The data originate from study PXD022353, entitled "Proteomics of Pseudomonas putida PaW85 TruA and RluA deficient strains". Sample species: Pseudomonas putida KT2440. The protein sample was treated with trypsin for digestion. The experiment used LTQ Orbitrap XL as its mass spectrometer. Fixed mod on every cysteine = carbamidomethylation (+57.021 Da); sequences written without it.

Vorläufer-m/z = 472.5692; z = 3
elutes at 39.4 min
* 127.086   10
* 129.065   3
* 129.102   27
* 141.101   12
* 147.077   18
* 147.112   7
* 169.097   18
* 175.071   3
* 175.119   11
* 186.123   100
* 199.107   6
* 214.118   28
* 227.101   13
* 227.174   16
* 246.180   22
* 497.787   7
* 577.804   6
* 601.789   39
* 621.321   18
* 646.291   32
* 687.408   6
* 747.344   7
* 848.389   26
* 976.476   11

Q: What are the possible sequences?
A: NVPEKTTPMNER
P(correct): 0.99

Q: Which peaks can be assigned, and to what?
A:
ion	m/z
y1	175.12
a2	186.12
TP internal	199.11
b2	214.12
PE internal	227.10
y10++	601.79
y5	646.29
y6	747.34
y7	848.39
y8	976.48